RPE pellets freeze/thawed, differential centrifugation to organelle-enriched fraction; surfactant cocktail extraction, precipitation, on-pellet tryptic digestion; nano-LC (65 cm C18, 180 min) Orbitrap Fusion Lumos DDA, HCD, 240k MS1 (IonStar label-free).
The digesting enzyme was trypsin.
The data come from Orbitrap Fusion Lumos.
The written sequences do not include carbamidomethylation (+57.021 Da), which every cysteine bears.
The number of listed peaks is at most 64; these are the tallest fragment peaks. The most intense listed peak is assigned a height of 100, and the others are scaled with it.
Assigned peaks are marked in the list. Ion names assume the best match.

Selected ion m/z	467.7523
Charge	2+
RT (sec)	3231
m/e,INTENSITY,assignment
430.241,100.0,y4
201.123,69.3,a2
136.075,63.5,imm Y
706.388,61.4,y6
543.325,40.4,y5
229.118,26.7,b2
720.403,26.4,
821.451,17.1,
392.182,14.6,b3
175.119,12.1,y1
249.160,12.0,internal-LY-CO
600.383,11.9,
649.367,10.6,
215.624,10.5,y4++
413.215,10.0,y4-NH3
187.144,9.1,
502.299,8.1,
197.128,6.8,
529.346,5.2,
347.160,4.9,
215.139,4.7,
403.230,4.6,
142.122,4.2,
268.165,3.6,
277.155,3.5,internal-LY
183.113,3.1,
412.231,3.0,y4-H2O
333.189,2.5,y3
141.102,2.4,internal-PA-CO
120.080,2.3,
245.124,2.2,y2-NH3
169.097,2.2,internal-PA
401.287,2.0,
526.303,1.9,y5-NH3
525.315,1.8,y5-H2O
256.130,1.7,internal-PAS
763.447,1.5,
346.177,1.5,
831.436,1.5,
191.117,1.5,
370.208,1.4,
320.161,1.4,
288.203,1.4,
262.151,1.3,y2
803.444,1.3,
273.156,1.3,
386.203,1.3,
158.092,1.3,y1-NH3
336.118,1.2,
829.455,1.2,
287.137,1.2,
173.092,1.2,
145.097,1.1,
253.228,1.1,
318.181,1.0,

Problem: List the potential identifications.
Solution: DLYLPASR (confidence 99%)
Probable second peptide in the scan: ITAFVVER [z=2] - 215.139 -> b2; 403.230 -> y3; 502.299 -> y4; 649.367 -> y5; 720.403 -> y6; 821.451 -> y7